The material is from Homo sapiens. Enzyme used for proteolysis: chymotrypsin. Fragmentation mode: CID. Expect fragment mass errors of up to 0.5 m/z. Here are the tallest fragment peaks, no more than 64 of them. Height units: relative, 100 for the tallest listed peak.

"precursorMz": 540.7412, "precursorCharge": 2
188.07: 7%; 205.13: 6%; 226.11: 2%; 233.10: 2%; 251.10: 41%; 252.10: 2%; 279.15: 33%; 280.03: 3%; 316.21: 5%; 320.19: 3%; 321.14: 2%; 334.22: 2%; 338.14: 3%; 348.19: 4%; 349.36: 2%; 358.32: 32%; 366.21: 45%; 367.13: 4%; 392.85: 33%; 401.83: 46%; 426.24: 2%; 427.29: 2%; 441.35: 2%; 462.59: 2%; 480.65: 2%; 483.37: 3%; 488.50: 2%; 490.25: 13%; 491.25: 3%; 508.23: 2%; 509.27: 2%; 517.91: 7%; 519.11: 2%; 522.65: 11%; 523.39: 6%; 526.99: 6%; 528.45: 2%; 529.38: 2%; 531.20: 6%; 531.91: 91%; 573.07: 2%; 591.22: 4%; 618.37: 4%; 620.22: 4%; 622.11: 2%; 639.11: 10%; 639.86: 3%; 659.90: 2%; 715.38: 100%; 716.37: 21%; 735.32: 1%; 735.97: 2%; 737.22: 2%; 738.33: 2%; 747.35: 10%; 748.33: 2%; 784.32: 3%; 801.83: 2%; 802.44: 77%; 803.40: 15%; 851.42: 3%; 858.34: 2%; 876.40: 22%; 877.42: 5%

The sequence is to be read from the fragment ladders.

Precursor: m/z 540.7412; charge: 2+; neutral mass: 1079.468 Da.

y series (read from the C-terminus; start 19.018, water plus a proton):
y1 205.13: +186.11 = W
y2 334.22: +129.09 = E
y3 490.25: +156.03 = R
y4 618.37: +128.12 = K/Q
y5 715.38: +97.01 = P
y6 802.44: +87.06 = S
Whole peptide (MH+) minus the last y ion: 278.04 = perhaps D + Y, or F + M, or M + M(+15.99) (order unknown)

The b series is read from the N-terminus and starts from a proton (1.007):
b2 279.15: +278.14 = perhaps D + Y, or F + M, or M + M(+15.99) (order unknown)
b3 366.21: +87.06 = S
b5 591.22: +225.01 = perhaps K/Q + P (order unknown)
b6 747.35: +156.13 = R
b7 876.40: +129.05 = E
Delta (MH+ - H2O - last b): 186.06 = W

Result: [gap 278.14]SP(K/Q)REW, incomplete where a mass is shown.

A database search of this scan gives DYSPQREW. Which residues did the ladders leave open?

278.14: DY, 278.090 by calculation
Whole peptide: calculated 1079.467 Da, measured 1079.468.

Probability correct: 0.99
Peak annotations: 205.13 (y1) | 334.22 (y2) | 490.25 (y3) | 618.37 (y4) | 715.38 (y5) | 358.32 (y5^2) | 802.44 (y6) | 401.83 (y6^2) | 483.37 (y7^2) | 279.15 (b2) | 366.21 (b3) | 591.22 (b5) | 747.35 (b6) | 876.40 (b7) | 188.07 (y1-NH3) | 316.21 (y2-H2O) | 784.32 (y6-H2O) | 348.19 (b3-H2O) | 858.34 (b7-H2O) | 251.10 (a2) | 338.14 (a3) | 531.91 (precursor-H2O^2) | 367.13 (b3 13C) | 491.25 (y3 13C) | 716.37 (y5 13C) | 748.33 (b6 13C) | 803.40 (y6 13C) | 877.42 (b7 13C)